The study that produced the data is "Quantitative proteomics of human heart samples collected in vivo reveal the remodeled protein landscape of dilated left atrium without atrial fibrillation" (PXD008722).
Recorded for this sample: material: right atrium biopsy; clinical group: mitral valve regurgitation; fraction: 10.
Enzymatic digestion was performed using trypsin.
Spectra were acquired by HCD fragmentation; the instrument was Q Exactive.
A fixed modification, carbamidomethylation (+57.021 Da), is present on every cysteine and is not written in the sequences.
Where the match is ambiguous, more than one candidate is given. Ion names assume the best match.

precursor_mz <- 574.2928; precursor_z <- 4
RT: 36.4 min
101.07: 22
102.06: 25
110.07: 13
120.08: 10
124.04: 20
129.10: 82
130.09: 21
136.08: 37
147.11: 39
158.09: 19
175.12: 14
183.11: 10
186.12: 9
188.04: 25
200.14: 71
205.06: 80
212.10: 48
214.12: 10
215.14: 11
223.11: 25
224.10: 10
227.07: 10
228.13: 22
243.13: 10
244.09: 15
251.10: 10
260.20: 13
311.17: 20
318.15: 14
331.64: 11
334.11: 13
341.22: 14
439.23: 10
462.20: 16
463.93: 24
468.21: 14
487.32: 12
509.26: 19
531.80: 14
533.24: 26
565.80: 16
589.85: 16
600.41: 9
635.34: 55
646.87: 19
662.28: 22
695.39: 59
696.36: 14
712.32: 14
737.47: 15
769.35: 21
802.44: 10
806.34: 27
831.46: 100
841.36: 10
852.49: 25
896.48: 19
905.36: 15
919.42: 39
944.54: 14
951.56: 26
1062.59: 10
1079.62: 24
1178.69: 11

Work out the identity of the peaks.
y1-H2O 129.10 | b2 200.14 | y12++ 695.39 | y1 147.11 | y8 951.56 | b5 533.24 | immonium E 102.06 | y7 852.49 | y9 1079.62 | y12+++ 463.93 | immonium Q 101.07 | b6 662.28 | y1-NH3 130.09 | internal PNV 311.17 | y11++ 646.87 | y10++ 589.85 | b4 462.20 | y6 737.47 | b8 905.36 | y9-NH3++ 531.80 | internal LNL 341.22 | internal M[Oxidation]DA 334.11 | immonium H 110.07 | y2 260.20 | y4 487.32 | y10 1178.69 | b6++ 331.64 | b2-NH3 183.11 | y9-NH3 1062.59 | internal PNVQ 439.23 | b8-CH4SO 841.36 | y5 600.41

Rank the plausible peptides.
AKM[Oxidation]DAEQDPNVQVDHLNLLK
Estimated probability: 99%